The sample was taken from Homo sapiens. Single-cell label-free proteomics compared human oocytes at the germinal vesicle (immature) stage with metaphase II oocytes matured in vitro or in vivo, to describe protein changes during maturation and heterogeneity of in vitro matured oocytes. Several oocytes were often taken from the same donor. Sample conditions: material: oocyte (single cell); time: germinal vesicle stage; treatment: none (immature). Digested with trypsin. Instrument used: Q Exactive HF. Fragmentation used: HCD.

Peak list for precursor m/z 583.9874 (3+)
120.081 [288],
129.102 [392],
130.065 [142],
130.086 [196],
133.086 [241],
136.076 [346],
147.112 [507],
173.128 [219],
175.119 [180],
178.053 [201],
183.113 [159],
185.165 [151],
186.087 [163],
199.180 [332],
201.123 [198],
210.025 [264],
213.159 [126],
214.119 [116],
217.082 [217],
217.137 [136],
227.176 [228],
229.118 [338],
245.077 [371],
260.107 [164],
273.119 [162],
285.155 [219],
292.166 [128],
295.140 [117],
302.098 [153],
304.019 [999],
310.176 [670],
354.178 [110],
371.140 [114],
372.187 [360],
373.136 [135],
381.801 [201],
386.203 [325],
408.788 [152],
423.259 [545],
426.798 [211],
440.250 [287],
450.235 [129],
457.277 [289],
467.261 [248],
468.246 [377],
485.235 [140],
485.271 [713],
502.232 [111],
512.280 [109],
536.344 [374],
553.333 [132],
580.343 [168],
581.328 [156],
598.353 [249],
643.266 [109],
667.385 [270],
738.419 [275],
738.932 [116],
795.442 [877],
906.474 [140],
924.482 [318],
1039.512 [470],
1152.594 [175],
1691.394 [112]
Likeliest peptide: LSANVLLDEGAMLLYK
Certainty: 99%
Modifications: none; Precursor mass error: +1.2 ppm; Cleavages seen: 13 of 15; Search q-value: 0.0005; Protein match: NACHT, LRR and PYD domains-containing protein 7 (NLRP7, Q8WX94); Residues: 796-811; Organism: Homo sapiens; Residues the ladder does not order: L1-S2, A3-N4
Peaks accounted for: 129.102 = y1-18, 130.086 = y1-17, 136.076 = Y immonium, 147.112 = y1, 173.128 = a2, 183.113 = b2-18, 185.165 = int VL-28, 186.087 = int AN, 199.180 = int LL-28, 201.123 = b2, 213.159 = int VL, 214.119 = int NV, 217.082 = int DE-28, 227.176 = int LL, 229.118 = int LD, 245.077 = int DE, 260.107 = int GAM, 273.119 = int SAN, 285.155 = int ANV, 292.166 = y2-18, 302.098 = int DEG, 310.176 = y2, 372.187 = int SANV, 373.136 = int DEGA, 386.203 = b4, 423.259 = y3, 457.277 = a5, 467.261 = b5-18, 468.246 = b5-17, 485.271 = b5, 536.344 = y4, 580.343 = b6-18, 581.328 = b6-17, 598.353 = b6, 667.385 = y5, 738.419 = y6, 795.442 = y7, 906.474 = y8-18, 924.482 = y8, 1039.512 = y9, 1152.594 = y10